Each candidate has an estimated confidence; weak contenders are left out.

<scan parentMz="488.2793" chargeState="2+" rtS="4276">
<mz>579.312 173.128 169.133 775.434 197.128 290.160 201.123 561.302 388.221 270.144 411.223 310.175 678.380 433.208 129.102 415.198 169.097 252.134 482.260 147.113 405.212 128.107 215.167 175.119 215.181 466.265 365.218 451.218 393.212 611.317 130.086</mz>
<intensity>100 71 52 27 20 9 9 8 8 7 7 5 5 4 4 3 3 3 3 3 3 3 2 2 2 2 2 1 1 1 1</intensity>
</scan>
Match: SIPVPATYK [confident, 99%]
Formula: C46H74N10O13
Calculated monoisotopic mass: 974.5437 Da
Intensity explained: 95%
Cleavages seen: 7 of 8
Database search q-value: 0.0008
Observed mass: 974.544 Da
Explained peaks: [(129.102, "y1-H2O"), (130.086, "y1-NH3"), (147.113, "y1"), (169.097, "int(PA)"), (169.133, "int(PV-CO)"), (173.128, "a2"), (197.128, "int(PV)"), (201.123, "b2"), (252.134, "int(PAT-H2O)"), (270.144, "int(PAT)"), (290.160, "y5^2+"), (310.175, "y2"), (365.218, "int(PVPA)"), (388.221, "y7^2+"), (393.212, "y3-H2O"), (411.223, "y3"), (433.208, "int(PATY)"), (466.265, "int(PVPAT)"), (482.260, "y4"), (561.302, "y5-H2O"), (579.312, "y5"), (678.380, "y6"), (775.434, "y7")]

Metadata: Protein cleavage by trypsin.